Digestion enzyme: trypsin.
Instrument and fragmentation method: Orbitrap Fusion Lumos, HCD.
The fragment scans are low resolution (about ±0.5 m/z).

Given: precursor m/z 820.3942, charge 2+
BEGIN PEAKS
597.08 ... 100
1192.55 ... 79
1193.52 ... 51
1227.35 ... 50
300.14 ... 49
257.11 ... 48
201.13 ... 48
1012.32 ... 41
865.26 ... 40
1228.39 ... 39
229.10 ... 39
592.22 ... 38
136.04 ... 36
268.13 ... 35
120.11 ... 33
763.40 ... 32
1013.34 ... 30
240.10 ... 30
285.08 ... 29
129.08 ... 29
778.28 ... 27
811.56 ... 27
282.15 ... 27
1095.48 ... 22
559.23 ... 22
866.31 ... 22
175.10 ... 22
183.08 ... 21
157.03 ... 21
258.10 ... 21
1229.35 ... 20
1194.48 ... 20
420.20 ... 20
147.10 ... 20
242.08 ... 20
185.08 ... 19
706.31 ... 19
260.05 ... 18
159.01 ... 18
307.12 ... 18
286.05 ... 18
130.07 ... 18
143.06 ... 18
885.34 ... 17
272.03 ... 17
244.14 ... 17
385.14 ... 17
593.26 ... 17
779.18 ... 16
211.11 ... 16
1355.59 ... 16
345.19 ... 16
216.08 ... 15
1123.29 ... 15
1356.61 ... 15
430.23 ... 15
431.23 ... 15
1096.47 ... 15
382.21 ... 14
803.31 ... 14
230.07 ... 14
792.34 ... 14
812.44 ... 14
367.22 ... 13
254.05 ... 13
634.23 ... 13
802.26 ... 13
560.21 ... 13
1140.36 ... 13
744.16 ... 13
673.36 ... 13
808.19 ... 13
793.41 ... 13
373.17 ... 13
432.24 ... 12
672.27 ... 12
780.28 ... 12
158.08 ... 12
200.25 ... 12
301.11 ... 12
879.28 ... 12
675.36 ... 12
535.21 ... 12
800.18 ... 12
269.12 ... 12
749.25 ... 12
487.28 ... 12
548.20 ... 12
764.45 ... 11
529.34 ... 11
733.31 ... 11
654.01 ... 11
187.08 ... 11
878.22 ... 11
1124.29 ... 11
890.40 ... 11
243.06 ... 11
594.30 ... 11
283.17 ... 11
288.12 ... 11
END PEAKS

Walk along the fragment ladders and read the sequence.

Taking the precursor at m/z 820.3942 with its charge of 2+, we get a neutral mass of 1638.774 Da.

Reading from the C-terminal end, the y series starts at water plus a proton (19.018):
y1 147.10: +128.08 = K/Q
y2 307.12: +160.02 = C(+57.02)
y3 420.20: +113.08 = L/I
y4 535.21: +115.01 = D
y5 592.22: +57.01 = G
y6 778.28: +186.06 = W
y7 865.26: +86.98 = S
y8 1012.32: +147.06 = F
y9 1140.36: +128.04 = K/Q
y10 1227.35: +86.99 = S
The last y ion falls 412.43 short of MH+, which corresponds to an unassigned stretch

From a start of one proton (1.007), the b ions read from the N-terminal end:
b2 229.10: +228.09 = tentatively D + L/I, or E + V, or M + P, or N + N, order unknown
b3 300.14: +71.04 = A

Joining the ladders at b 300.14 and y 1227.35: 113.30 = L/I

Result: <228.09>ALS(K/Q)FSWGDLC[+57.0215](K/Q), incomplete where a mass is shown. Leu and Ile weigh the same, so both are written L.

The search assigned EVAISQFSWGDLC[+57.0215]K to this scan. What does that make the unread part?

EV weighs 228.111, for the gap of 228.09.
Its calculated mass is 1638.771 Da, and the precursor gives 1638.774.

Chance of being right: 0.99
Marked peaks: 120.11 immonium F | 129.08 y1-H2O | 147.10 y1 | 159.01 immonium W | 201.13 a2 | 211.11 b2-H2O | 229.10 b2 | 272.03 a3 | 282.15 b3-H2O | 300.14 b3 | 307.12 y2 | 385.14 a4 | 420.20 y3 | 535.21 y4 | 592.22 y5 | 593.26 y5 13C | 706.31 y12++ | 778.28 y6 | 779.18 y6 13C | 811.56 precursor-H2O++ | 865.26 y7 | 866.31 y7 13C | 1012.32 y8 | 1013.34 y8 13C | 1140.36 y9 | 1227.35 y10 | 1228.39 y10 13C